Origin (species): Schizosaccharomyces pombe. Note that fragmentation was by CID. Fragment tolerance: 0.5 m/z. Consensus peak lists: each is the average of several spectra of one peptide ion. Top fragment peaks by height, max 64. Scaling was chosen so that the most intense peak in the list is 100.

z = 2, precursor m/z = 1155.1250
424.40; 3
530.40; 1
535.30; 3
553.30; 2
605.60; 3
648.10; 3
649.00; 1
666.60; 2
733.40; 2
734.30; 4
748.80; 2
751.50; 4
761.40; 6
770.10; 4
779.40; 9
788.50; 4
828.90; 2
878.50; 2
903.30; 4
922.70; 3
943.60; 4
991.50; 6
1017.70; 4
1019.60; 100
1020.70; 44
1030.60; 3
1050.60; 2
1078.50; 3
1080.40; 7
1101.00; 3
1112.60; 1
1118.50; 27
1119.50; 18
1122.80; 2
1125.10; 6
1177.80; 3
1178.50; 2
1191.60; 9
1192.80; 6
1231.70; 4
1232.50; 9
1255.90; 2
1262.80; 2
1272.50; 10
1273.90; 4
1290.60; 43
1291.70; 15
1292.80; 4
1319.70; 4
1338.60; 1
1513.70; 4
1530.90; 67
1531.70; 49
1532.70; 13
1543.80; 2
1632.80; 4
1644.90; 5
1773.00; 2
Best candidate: LYFLELPDSIVPSSAFELIR
Certainty: 99%
Competing matches: -
Formula: C110H169N23O31; Matched intensity: 70%; Protein: Rho-GTPase-activating protein 8 (rga8, Q09697); Protein positions: 536-555; Protein's organism: Schizosaccharomyces pombe; Order not fixed by the main ion series: L1-F3, L4-L6, P7-D8, S13-A15, E17-R20
What each peak is: 424.40 b3, 530.40 y4, 751.50 a6, 761.40 b6-H2O, 779.40 b6, 922.70 y8, 943.60 y17^2, 991.50 b8, 1019.60 y9, 1020.70 y9+i, 1050.60 a9, 1078.50 b9, 1118.50 y10, 1119.50 y10+i, 1191.60 b10, 1231.70 y11, 1272.50 b11-H2O, 1290.60 b11, 1291.70 b11+i, 1513.70 y14-NH3, 1530.90 y14, 1543.80 b14-H2O, 1632.80 b15